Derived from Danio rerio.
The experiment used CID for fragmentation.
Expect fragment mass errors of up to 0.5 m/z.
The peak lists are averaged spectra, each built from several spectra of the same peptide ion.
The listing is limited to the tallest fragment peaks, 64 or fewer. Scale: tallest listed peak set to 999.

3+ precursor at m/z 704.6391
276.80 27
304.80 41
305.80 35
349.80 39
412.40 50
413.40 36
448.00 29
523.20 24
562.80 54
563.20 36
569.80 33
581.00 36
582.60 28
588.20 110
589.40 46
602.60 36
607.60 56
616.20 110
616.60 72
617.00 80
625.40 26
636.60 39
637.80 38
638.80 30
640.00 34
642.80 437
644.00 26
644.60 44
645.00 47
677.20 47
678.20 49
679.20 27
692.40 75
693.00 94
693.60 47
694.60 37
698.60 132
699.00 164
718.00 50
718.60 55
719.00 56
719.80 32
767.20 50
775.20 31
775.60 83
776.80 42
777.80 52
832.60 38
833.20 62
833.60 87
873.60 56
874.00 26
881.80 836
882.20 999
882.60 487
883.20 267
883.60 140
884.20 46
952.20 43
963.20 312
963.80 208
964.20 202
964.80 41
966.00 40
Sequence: GEYPDFQHWAGFNDC[+57.0215]IR (very high)
Modifications: carbamidomethylation on C15 | Monoisotopic mass: 2110.8956 Da | Explained intensity: 34% | Order not shown by the fragments: G1-E2, D5-H8, W9-A10, G11-F12, D14-R17
Annotation:
563.20,y4
677.20,y5
569.80,y9 2+
833.60,y13 2+
882.20,y14 2+
963.20,y15 2+
642.80,y15 3+
616.20,b10 2+
775.60,b13 2+
699.00,prec-H2O 3+